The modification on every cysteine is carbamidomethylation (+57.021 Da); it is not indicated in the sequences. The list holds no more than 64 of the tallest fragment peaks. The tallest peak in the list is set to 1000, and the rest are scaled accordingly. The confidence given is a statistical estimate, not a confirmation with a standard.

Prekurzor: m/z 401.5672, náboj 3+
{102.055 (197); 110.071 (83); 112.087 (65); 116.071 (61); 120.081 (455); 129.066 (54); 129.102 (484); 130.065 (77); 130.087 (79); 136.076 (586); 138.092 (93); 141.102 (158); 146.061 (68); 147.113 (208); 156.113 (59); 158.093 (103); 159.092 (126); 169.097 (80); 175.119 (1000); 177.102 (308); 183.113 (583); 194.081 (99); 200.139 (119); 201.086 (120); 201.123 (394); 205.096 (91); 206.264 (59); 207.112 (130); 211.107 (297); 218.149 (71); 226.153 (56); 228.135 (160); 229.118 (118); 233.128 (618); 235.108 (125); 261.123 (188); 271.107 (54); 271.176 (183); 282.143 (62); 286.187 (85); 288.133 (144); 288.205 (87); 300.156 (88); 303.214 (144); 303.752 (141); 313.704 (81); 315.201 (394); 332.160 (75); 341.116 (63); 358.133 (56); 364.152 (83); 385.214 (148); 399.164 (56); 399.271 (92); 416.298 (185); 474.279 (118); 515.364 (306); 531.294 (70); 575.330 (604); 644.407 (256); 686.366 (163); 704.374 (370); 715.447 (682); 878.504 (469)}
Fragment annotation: 175.119 (y1), 303.214 (y2), 416.298 (y3), 515.364 (y4), 644.407 (y5), 715.447 (y6), 878.504 (y7), 228.135 (b2), 158.093 (y1-NH3), 286.187 (y2-NH3), 399.271 (y3-NH3), 313.704 (y5-H2O^2), 211.107 (b2-NH3), 200.139 (a2), 282.143 (internal-AEV-H2O), 300.156 (internal-AEV), 332.160 (internal-PYA), 364.152 (internal-YAE), 102.055 (Imm-E), 112.087 (Imm-R-NH3), 136.076 (Imm-Y)
Sequence: LNPYAEVLKR (high, 99%)
Modified residues: none
Explained intensity: 40%
Source protein: Large ribosomal subunit protein uL4 (RpL4, P09180)
Position in protein: 331-340
Organism: Drosophila melanogaster
Precursor neutral mass: 1201.680 Da
Residues the ladder does not order: L1-N2

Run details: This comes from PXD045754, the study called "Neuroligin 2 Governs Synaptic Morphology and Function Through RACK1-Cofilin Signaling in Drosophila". Source organism: Drosophila melanogaster. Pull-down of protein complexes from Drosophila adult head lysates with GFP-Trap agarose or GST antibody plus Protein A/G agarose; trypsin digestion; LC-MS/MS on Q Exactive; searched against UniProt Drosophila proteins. Conditions of this sample: extract: affinity pull-down. Cleavage enzyme: trypsin. Mass spectrometer: Q Exactive. Fragmentation method: HCD.